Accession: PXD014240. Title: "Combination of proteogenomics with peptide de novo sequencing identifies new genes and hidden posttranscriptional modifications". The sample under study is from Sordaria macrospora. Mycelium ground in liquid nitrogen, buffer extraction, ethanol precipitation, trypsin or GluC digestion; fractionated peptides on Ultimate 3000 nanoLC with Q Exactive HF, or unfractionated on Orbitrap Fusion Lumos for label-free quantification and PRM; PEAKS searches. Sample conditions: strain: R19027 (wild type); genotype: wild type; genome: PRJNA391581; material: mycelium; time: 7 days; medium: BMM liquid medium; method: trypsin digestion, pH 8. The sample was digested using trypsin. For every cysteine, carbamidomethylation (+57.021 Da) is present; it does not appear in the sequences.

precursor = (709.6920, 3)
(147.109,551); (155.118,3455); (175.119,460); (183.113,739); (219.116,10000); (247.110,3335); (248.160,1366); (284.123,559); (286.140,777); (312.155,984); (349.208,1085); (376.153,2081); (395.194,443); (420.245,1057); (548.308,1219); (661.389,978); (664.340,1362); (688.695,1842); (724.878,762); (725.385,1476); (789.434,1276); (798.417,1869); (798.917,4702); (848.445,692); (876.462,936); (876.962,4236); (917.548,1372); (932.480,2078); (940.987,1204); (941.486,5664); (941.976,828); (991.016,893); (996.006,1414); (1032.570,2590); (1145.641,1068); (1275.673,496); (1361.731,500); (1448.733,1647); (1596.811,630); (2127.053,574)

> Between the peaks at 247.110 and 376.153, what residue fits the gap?
Peak-to-peak difference 129.043; matches glutamate (E), residue mass 129.043.

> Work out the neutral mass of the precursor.
A neutral mass of 2126.054 Da follows from (m/z − 1.00728) × 3.

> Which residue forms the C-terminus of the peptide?
Residue: lysine (K).

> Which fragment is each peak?
y(2) +TK at 248.160 | y(3) +T at 349.208 | y(4) +A at 420.245 | y(5) +Q at 548.308 | y(6) +I at 661.389 | y(7) +Q at 789.434 | y(8) +K at 917.548 | y(9) +D at 1032.570 | y(10) +I at 1145.641 | y(12) +SE at 1361.731 | y(13)^2+ +S at 724.878 | y(14)^2+ +F at 798.417 | y(16)^2+ +GV at 876.462 | y(17)^2+ +E at 940.987 | b(2) +M[+15.9949]V at 247.110 | b(3) +E at 376.153 | y(17)-17^2+ at 932.480 | b(2)-64 at 183.113 | b(3)-64 at 312.155 | a(2) at 219.116 | precursor at 2127.053 | int. VEG at 286.140

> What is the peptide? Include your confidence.
M[+15.9949]VEGVFSSEIDKQIQATTK
Probability correct: 0.99

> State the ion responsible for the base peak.
That peak, m/z 219.116, is a(2): the first 2 residues (MV), charge 1+, minus CO.